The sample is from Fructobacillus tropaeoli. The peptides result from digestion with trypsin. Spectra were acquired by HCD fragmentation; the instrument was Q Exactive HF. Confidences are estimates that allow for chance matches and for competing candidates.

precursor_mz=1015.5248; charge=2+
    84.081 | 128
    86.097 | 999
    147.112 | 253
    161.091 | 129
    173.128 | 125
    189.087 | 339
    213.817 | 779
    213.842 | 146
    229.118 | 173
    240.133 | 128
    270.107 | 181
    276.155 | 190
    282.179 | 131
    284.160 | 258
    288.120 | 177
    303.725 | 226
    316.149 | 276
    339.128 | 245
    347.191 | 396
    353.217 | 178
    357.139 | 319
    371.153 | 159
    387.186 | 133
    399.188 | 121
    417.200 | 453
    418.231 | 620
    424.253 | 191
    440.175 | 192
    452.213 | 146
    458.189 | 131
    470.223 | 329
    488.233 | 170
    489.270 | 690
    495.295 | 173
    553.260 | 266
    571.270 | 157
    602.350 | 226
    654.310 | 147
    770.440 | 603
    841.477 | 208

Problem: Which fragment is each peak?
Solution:
- L/I immonium, 86.097
- y5, 489.270
- y4, 418.231
- y8, 770.440
- b4, 417.200
- y3, 347.191
- b2, 189.087
- b5-H2O, 470.223
- internal-SID, 316.149
- b3-H2O, 284.160
- y1, 147.112
- y6, 602.350
- y9, 841.477
- internal-PALAA, 424.253
- y2, 276.155
- internal-DAT-H2O, 270.107
- internal-APAL, 353.217
- internal-DAT, 288.120
- internal-ID, 229.118
- internal-PALAAA, 495.295
- b5, 488.233
- b6-H2O, 571.270
- internal-SIDA, 387.186
- internal-PAL, 282.179
- a2, 161.091
- internal-APA, 240.133
- K-NH3 immonium, 84.081
- b4-H2O, 399.188

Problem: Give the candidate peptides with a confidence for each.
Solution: TSIDATTSQANVAPALAAAEK
Posterior probability: 99%
Other contenders: -

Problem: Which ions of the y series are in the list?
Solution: y1, y2, y3, y4, y5, y6, y8 and y9.

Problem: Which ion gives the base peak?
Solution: m/z 86.097 is L/I immonium: the immonium ion of leucine or isoleucine.